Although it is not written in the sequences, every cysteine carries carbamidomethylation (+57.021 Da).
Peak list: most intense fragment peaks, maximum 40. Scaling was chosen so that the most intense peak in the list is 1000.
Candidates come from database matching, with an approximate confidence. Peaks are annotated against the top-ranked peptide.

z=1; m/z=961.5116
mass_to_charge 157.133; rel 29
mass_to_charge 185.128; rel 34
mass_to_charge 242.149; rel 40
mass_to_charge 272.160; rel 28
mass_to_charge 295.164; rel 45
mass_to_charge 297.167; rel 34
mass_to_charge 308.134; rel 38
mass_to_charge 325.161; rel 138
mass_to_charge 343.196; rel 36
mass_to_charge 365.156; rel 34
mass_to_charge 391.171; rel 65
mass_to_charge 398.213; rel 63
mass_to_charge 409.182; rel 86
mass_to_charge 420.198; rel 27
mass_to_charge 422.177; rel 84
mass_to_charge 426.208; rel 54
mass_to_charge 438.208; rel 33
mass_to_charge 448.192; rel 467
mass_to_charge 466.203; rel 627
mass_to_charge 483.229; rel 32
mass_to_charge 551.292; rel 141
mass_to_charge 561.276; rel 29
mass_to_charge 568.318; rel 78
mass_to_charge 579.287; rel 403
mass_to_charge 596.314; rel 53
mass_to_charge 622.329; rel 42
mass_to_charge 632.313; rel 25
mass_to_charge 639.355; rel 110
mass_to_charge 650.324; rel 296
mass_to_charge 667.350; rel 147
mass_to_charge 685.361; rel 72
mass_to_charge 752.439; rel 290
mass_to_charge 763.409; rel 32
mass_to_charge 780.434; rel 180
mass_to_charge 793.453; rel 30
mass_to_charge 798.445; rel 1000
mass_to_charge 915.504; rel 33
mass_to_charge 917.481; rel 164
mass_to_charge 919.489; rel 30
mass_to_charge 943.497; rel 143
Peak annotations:
157.133,int. LA-CO
185.128,int. LA
242.149,int. GLA
272.160,int. TGL
295.164,y2
297.167,a3
325.161,b3
343.196,int. TGLA
398.213,a4
409.182,b4-NH3
426.208,b4
466.203,b5-NH3
483.229,b5
568.318,a6
579.287,b6-NH3
596.314,b6
639.355,a7
650.324,b7-NH3
667.350,b7
752.439,a8
763.409,b8-NH3
780.434,b8
793.453,y7
943.497,prec-H2O
Best hit: [Gln->pyro-Glu]-QGRTGLALY
Confidence in the match: confident
Calculated monoisotopic mass: 960.5029 Da
Mass error: +1.5 ppm
Share of listed intensity explained: 57%
Cleavages seen: 7 of 8
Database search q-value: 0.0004
From protein: Protein-S-isoprenylcysteine O-methyltransferase (ICMT, O60725)
Stretches of unproven order: Q1-G2

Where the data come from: Experimental condition: organism: Homo sapiens infected with Mycobacterium bovis BCG; strain: THP-1; material: macrophage-like cells (PMA-differentiated); treatment: infection with BCG-GFP; extract: HLA class I-bound peptides (W6/32 immunoprecipitation); fraction: pooled odd HPLC fractions. Digestion protocol: none (no protease). Spectrometer: Orbitrap Fusion Lumos.